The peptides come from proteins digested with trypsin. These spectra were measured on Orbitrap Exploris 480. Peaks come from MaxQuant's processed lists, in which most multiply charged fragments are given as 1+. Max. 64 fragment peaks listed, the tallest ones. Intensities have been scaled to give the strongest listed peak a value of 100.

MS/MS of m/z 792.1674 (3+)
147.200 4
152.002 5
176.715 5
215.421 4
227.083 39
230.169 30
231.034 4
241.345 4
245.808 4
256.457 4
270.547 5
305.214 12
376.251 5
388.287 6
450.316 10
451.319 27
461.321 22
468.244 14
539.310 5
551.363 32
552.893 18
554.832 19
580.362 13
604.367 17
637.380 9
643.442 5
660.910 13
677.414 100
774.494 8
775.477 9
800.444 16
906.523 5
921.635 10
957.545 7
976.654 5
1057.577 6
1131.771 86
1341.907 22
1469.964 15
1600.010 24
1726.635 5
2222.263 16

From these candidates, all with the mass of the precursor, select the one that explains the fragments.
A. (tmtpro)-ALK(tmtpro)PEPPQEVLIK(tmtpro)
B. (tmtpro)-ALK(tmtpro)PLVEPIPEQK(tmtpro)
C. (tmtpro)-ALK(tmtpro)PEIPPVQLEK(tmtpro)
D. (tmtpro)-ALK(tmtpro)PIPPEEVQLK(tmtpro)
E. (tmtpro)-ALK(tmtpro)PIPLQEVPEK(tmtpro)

E.

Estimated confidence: 0.99
Assignments:
305.214  intact tag
376.251  b(1)
451.319  y(1)
461.321  b(3)(2+)
468.244  int(PLQE)
580.362  y(2)
643.442  int(LK(tmtpro)P)
677.414  y(3)
921.635  b(3)
1131.771  b(5)
1341.907  b(7)
1469.964  b(8)